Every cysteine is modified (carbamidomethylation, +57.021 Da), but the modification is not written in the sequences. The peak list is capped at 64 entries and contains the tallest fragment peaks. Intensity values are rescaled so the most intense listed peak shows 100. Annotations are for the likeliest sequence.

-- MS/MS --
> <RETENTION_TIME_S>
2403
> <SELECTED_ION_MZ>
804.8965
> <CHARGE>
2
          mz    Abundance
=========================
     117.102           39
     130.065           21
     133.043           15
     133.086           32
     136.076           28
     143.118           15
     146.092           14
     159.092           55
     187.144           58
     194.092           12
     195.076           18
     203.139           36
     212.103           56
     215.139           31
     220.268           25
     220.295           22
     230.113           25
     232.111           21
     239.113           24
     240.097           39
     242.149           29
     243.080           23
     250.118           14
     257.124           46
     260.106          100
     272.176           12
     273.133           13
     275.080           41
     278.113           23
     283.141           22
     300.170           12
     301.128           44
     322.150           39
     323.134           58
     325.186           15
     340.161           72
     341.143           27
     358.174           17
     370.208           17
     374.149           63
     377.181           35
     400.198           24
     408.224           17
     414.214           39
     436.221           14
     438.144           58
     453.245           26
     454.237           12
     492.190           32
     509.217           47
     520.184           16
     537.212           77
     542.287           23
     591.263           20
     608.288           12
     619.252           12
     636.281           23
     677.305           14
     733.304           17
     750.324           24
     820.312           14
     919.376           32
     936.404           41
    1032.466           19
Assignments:
260.106: b2
537.212: b4
340.161: int QQT-H2O
374.149: b3
438.144: int CNY
159.092: immonium W
509.217: a4
936.404: b7
414.214: int NWI
203.139: y2
377.181: int NYV
919.376: b7-NH3
136.076: immonium Y
400.198: int VNW
750.324: b6
636.281: b5
542.287: y5-H2O
232.111: a2
1032.466: b8-NH3
370.208: int IQQ
358.174: int QQT
733.304: b6-NH3
520.184: b4-NH3
133.043: immonium C(cam)
619.252: b5-NH3
608.288: a5
Best candidate: VCNYVNWIQQTIA, very high, 99%
Modifications: only the fixed ones
Molecular formula: C72H109N19O21S
Theoretical neutral mass: 1607.7766 Da
Intensity explained: 48%
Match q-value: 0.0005
Organism: Sus scrofa
Observed mass: 1607.778 Da
Termini: one end was not made by the enzyme
Order not shown by the fragments: V1-C2, I8-T11, I12-A13

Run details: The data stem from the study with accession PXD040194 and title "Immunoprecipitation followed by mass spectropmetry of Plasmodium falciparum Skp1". The biological material was derived from Plasmodium falciparum 3D7. Proteolysis was carried out with trypsin. Instrument: Q Exactive HF (fragmentation by HCD).